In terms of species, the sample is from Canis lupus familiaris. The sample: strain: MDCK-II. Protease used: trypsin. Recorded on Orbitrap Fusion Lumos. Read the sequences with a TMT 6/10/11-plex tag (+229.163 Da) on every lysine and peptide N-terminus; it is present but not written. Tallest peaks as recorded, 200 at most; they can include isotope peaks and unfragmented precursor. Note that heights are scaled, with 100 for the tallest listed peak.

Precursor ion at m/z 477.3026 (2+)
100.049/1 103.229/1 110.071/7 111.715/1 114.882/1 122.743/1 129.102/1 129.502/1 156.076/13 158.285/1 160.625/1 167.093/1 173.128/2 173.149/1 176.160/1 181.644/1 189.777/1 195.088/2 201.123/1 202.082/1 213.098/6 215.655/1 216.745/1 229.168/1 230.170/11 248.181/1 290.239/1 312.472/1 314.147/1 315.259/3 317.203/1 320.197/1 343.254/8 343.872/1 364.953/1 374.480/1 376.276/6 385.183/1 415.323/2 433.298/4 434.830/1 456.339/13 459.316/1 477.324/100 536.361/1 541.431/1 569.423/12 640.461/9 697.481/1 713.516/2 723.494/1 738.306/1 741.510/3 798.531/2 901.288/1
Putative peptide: LLLATGH (0.99)
PTMs: only the fixed ones
Calculated monoisotopic mass: 952.5909 Da
Cleavages seen: 6 of 6
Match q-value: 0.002
Source protein: Tubulin--tyrosine ligase (TTL, A0A8P0N9N3)
Specificity: one end was not made by the enzyme
Fragment ions: 156.076 (y1 +H); 213.098 (y2 +G); 314.147 (y3 +T); 385.183 (y4 +A); 343.254 (b1 +L); 456.339 (b2 +L); 569.423 (b3 +L); 640.461 (b4 +A); 741.510 (b5 +T); 798.531 (b6 +G); 195.088 (y2-H2O); 723.494 (b5-H2O); 315.259 (a1); 541.431 (a3); 713.516 (a5); 110.071 (immonium H); 230.170 (whole tag)